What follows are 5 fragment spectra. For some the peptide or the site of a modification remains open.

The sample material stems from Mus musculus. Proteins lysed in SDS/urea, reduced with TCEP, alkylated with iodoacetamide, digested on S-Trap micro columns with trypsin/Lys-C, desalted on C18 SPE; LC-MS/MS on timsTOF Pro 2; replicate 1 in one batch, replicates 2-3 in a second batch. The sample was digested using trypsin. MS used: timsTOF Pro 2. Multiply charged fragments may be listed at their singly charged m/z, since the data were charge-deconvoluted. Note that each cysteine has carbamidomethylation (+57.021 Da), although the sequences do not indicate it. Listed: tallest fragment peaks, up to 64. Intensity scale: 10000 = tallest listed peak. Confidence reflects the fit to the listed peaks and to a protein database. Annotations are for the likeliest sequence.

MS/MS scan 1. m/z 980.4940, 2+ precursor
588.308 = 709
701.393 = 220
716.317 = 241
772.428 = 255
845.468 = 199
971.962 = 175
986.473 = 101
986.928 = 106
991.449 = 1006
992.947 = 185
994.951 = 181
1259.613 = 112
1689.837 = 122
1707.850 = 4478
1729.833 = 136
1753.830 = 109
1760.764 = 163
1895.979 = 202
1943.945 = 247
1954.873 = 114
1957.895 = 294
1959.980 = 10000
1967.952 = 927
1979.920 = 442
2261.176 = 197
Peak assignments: y(5) = 588.308 | y(6) +L = 701.393 | y(7) +A = 772.428 | b(13) = 1259.613 | prec-NH3++ = 971.962 | prec = 1959.980
Peptide: M[+15.9949]PSESAAQSLAVALPSQTR
Assignment confidence: 0.60

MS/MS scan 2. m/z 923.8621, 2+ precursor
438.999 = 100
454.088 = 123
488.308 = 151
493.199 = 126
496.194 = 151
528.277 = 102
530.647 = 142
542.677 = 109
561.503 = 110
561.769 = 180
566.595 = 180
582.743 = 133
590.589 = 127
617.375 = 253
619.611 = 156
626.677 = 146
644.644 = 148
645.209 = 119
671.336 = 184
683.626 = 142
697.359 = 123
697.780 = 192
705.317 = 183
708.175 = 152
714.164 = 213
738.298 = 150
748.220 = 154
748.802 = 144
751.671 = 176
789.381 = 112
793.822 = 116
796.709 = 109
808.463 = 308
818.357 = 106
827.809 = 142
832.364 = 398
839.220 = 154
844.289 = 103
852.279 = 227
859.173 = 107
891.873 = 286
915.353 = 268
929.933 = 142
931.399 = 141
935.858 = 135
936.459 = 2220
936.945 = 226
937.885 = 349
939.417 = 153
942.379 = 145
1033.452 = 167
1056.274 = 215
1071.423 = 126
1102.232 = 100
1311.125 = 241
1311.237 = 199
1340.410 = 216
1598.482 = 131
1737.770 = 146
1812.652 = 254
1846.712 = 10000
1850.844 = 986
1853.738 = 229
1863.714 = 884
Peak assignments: y(8) = 832.364 | b(7) = 852.279 | prec-NH3++ = 915.353 | prec = 1846.712
Peptide: M[+15.9949]MDSQENYGANM[+15.9949]GPNR
Assignment confidence: 0.40
Other possibilities: MM[+15.9949]DSQENYGANM[+15.9949]GPNR, probability 0.20
Positional isomers that this scan does not fully resolve.

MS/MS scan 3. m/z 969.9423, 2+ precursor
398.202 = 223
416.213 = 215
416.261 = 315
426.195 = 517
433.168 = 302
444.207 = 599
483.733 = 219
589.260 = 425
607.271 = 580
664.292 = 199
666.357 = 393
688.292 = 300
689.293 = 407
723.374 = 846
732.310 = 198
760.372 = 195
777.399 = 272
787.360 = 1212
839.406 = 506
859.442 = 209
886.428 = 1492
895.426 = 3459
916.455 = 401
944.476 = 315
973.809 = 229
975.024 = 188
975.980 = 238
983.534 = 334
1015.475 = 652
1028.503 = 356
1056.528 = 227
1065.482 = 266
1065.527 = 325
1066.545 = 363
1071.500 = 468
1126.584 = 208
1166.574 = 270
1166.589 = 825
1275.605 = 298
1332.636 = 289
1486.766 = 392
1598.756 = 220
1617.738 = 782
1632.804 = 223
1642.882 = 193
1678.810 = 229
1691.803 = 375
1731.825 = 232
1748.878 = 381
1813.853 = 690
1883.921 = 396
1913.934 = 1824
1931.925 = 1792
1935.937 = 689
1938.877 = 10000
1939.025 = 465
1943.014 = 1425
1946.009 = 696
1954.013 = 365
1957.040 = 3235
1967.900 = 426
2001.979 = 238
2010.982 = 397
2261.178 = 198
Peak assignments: y(9) = 1071.500 | y(11) +GF = 1275.605 | y(12) +G = 1332.636 | b(5) = 444.207 | b(6) +Y = 607.271 | b(7) +G = 664.292 | y(15)-H2O++ = 839.406 | b(5)-H2O = 426.195 | b(6)-H2O = 589.260 | a(5) = 416.213 | prec = 1938.877
Peptide: GGESIYGGFFEDESFAVK
Assignment confidence: 0.60

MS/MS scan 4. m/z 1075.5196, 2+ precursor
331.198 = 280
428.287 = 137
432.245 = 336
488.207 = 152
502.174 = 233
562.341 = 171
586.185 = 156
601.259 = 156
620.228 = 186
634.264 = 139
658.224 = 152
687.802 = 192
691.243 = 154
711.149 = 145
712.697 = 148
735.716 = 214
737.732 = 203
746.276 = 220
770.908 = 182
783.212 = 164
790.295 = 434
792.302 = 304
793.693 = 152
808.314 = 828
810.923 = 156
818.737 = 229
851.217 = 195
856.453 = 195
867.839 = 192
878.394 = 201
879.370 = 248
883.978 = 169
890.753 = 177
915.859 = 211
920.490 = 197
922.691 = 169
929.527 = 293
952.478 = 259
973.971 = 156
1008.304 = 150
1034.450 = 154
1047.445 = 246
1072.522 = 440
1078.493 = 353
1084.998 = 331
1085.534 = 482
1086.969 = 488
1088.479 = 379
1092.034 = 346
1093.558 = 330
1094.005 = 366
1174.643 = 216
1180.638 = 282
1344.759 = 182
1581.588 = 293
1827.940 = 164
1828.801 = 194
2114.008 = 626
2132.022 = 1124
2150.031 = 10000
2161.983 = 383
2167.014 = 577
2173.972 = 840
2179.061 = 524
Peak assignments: y(3) +PSK = 331.198 | y(4) +T = 432.245 | y(9) = 929.527 | y(12) +ASS = 1174.643 | b(6) = 620.228 | b(8) +ST = 808.314 | b(11) +PAA = 1047.445 | b(8)-H2O = 790.295 | prec = 2150.031
Peptide: DSMNATSTPAASSPSVLTTPSK
Assignment confidence: 0.90
Molecular formula: C88H148N24O36S; Calculated mass: 2149.0209 Da; Mass error: +1.8 ppm

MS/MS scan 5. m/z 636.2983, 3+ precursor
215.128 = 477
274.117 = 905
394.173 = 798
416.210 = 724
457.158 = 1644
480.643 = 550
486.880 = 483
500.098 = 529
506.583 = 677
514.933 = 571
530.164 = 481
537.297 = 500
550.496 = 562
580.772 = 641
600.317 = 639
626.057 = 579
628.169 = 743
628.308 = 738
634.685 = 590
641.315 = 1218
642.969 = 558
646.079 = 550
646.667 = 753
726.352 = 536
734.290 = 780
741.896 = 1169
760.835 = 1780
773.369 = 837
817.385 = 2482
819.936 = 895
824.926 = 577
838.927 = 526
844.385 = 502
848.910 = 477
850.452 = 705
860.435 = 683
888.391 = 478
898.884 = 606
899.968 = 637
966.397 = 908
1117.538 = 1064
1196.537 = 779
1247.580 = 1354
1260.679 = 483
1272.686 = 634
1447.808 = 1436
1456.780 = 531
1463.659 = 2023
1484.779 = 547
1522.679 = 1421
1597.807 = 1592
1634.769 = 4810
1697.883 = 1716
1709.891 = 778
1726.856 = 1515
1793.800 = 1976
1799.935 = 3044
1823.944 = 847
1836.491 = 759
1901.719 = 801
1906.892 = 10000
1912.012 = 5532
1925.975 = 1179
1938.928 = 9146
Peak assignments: y(3) +SCK = 394.173 | y(11) = 1247.580 | y(13) +SE = 1463.659 | y(14)++ +G = 760.835 | y(15)++ +L = 817.385 | y(16) +C = 1793.800 | b(2) +LC = 274.117 | y(16)-H2O++ = 888.391
Peptide: LCLGSEMGLSSHLQSCK
Assignment confidence: 0.90
Molecular formula: C77H131N23O27S3; Calculated mass: 1905.8747 Da; Mass error: -0.8 ppm